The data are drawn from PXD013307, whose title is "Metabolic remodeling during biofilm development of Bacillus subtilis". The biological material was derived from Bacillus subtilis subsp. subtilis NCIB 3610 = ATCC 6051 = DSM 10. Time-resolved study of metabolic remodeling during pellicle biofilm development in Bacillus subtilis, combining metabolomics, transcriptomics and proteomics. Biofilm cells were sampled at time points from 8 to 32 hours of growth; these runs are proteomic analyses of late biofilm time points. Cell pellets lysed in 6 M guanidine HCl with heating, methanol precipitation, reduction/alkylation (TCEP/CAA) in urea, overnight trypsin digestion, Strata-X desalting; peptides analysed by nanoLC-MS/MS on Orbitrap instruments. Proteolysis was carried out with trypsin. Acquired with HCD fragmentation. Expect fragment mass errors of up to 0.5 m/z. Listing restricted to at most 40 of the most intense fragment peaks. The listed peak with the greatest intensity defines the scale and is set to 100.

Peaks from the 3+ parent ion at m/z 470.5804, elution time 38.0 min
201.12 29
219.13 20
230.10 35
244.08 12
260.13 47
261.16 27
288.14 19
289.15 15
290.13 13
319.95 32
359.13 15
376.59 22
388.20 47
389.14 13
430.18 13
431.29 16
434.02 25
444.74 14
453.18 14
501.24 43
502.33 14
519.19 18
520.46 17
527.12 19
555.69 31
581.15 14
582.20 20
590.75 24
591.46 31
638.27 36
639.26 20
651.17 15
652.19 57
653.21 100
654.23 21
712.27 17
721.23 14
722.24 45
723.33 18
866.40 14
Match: TQAGWDIHIGGVR
ID confidence: 99%
Mods: none | Protein: Assimilatory nitrate reductase electron transfer subunit (nasB, P42433) | Protein positions: 670-682 | Species: Bacillus subtilis | Observed mass: 1408.719 Da | Order not shown by the fragments: T1-Q2, G4-W5, G10-R13
Peak labels:
230.10 b2
319.95 y6++
376.59 y7++
388.20 y4
389.14 y4 isotope
434.02 y8++
501.24 y5
502.33 y5 isotope
527.12 y9++ or b5-NH3
555.69 y10++
590.75 y11++
638.27 y6
639.26 y6 isotope
866.40 y8